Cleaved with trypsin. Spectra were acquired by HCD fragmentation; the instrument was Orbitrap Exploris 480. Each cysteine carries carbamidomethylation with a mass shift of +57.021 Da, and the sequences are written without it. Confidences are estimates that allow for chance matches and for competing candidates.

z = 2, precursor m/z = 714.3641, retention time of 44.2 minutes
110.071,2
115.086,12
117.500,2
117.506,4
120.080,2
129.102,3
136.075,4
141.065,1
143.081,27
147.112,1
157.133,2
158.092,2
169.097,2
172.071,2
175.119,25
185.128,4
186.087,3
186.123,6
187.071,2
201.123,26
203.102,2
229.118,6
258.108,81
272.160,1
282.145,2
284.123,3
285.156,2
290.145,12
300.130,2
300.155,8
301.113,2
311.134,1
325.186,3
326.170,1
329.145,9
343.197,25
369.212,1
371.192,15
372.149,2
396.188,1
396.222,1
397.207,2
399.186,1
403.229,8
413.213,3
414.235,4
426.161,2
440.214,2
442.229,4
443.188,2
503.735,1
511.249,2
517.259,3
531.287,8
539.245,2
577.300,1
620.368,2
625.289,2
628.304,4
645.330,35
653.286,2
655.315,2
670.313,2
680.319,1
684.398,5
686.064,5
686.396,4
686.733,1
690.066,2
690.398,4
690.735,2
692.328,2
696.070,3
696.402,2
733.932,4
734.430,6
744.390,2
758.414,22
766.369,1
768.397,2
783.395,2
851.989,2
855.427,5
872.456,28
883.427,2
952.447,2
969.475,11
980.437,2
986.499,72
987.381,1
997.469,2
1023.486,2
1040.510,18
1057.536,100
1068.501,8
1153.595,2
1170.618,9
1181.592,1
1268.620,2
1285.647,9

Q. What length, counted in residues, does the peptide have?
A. The peptide has 13 residues.

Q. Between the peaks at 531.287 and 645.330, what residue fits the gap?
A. For a gap of 114.043, the match is asparagine (N), with residue mass 114.043.

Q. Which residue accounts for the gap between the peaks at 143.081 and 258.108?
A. The two peaks differ by 115.027; this matches aspartate (D), residue mass 115.027.

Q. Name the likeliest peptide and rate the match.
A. AADIANNLNQLDR
ID confidence: near certain
Other possibilities: none close

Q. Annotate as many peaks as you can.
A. 175.119: y1 +R, 290.145: y2 +D, 403.229: y3 +L, 531.287: y4 +Q, 645.330: y5 +N, 758.414: y6 +L, 872.456: y7 +N, 986.499: y8 +N, 1057.536: y9 +A, 1170.618: y10 +I, 1285.647: y11 +D, 143.081: b2 +AA, 258.108: b3 +D, 371.192: b4 +I, 442.229: b5 +A, 670.313: b7 +NN, 783.395: b8 +L, 158.092: y1-NH3, 628.304: y5-NH3, 855.427: y7-NH3, 969.475: y8-NH3, 1040.510: y9-NH3, 1153.595: y10-NH3, 577.300: y10-NH3++, 1268.620: y11-NH3, 539.245: b6-NH3, 653.286: b7-NH3, 766.369: b8-NH3, 115.086: a2, 343.197: a4, 414.235: a5, 157.133: int(IA-CO), 185.128: int(IA), 186.087: int(AN), 187.071: int(AD), 201.123: int(DI-CO), 229.118: int(DI), 300.130: int(ANN), 300.155: int(ADI), 413.213: int(IANN)

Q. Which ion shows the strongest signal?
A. The ion observed at m/z 1057.536 is y9. It represents the last 9 residues (ANNLNQLDR), charge 1+.